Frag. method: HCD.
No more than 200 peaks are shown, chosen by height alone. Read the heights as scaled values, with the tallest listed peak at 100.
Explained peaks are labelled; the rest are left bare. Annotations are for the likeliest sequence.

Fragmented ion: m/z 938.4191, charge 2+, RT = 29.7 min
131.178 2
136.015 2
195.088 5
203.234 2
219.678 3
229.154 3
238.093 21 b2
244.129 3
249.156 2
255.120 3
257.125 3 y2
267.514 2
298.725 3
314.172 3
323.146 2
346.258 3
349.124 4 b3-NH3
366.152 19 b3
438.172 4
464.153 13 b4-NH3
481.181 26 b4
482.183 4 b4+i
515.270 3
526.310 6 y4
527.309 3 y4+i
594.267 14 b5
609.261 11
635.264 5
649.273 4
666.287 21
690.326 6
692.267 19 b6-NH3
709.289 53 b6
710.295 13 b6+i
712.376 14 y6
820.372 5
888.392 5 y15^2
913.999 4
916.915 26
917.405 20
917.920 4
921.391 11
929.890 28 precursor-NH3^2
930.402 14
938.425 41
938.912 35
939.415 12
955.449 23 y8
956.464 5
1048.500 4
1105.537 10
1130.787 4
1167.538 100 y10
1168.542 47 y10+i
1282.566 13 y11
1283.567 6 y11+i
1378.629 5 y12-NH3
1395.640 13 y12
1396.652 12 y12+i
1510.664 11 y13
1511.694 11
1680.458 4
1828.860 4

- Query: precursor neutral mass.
  Evaluating 2 × (m/z − 1.00728) gives 1874.824 Da.

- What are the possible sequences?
  1) (carb)-GHQDLDPDNEGELRHT (confidence 99%)

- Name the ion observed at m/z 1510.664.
  You are looking at y13 at m/z 1510.664, which corresponds to the last 13 residues (DLDPDNEGELRHT), charge 1+.

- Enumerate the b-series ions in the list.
  b2, b3, b4, b5 and b6.